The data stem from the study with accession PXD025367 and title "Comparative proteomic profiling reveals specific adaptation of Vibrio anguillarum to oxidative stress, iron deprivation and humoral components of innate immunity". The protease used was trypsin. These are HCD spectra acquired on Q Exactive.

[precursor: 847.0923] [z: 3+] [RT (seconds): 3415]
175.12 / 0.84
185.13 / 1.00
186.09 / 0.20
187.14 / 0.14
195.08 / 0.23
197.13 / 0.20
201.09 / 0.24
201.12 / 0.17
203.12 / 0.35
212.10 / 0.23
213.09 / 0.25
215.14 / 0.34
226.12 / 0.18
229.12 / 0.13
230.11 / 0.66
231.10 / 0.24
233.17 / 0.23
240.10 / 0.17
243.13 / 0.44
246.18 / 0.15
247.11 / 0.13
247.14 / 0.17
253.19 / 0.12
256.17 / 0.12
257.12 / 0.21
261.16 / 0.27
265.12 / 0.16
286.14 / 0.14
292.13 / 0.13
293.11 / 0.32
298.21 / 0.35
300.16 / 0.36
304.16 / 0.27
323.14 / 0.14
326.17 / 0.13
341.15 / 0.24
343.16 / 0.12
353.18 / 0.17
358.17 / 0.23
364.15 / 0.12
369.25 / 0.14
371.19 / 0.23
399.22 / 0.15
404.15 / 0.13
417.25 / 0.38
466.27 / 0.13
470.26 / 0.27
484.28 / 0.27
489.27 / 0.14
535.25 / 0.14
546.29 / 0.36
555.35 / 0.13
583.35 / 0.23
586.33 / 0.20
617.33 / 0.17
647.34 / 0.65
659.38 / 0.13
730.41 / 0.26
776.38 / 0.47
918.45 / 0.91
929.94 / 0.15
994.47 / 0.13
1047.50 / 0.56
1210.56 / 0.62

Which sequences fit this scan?
LALADVFLETQQYEAAETELER
P(correct): 0.99
Competing matches: none

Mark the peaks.
185.13 → b2
918.45 → y8
175.12 → y1
230.11 → int(TQ)
647.34 → y5
1210.56 → y10
1047.50 → y9
776.38 → y6
243.13 → int(LE)
417.25 → y3
546.29 → y4
300.16 → int(LAD)
298.21 → b3
215.14 → int(LE-CO)
293.11 → int(YE)
484.28 → b5
304.16 → y2
261.16 → int(FL)
730.41 → b7
213.09 → int(ET-H2O)
201.09 → int(EA)
231.10 → int(ET)
233.17 → int(FL-CO)
358.17 → int(TQQ)
583.35 → b6
212.10 → int(TQ-H2O)
371.19 → int(ALAD)
257.12 → int(QQ)
247.14 → int(VF)
265.12 → int(YE-CO)
399.22 → int(LADV)
369.25 → b4
286.14 → int(ADV)
489.27 → int(VFLE)
466.27 → b5-H2O
555.35 → a6
292.13 → int(QY)
256.17 → int(ALA)
364.15 → int(YEA)

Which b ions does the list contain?
b2, b3, b4, b5, b6 and b7.